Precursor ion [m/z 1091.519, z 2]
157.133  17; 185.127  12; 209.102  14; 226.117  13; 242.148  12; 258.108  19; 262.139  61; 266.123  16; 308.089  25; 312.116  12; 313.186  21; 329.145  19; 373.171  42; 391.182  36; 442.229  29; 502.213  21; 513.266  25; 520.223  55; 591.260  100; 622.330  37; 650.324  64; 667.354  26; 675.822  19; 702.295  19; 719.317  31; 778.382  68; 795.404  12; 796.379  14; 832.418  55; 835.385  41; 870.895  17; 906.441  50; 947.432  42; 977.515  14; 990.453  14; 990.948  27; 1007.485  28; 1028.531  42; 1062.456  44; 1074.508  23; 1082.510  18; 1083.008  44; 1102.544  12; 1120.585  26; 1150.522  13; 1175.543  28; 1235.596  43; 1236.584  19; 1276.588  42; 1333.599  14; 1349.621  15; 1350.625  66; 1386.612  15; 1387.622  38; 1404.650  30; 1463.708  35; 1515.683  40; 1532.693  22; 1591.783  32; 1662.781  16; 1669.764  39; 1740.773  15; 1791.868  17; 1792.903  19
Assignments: 262.14: y2; 391.18: y3; 520.22: y4; 591.26: y5; 719.32: y6; 947.43: y8; 1062.46: y9; 1175.54: y10; 1276.59: y11; 1404.65: y12; 1532.69: y13; 1669.76: y14; 835.39: y14++; 870.90: y15++; 185.13: b2; 313.19: b3; 442.23: b4; 513.27: b5; 650.32: b6; 778.38: b7; 906.44: b8; 1007.49: b9; 1120.59: b10; 1235.60: b11; 1350.63: b12; 675.82: b12++; 1463.71: b13; 1591.78: b14; 796.38: b14++; 1791.87: b16; 373.17: y3-H2O; 502.21: y4-H2O; 702.30: y6-NH3; 1387.62: y12-NH3; 1515.68: y13-NH3; 990.95: y17-NH3++; 990.45: b9-NH3; 1333.60: b12-NH3; 157.13: a2; 622.33: a6; 1082.51: p-H2O++; 1083.01: p-NH3++; 209.10: internal-AH; 242.15: internal-LQ; 258.11: internal-QE; 266.12: internal-HQ; 329.15: internal-QEA
Top hit: ALQEAHQQTLDDLQAEEDK, probability 99%
Modified residues: none
Formula: C90H144N26O37
Matched intensity: 82%
Bond coverage: 16 of 18
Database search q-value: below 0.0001
Residues whose order the peaks leave open: A1-L2, D18-K19

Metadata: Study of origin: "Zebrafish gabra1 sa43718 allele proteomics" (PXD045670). Sample: Danio rerio. Experimental condition: material: whole brain homogenate. The digestion used trypsin. Spectrometer: Q Exactive.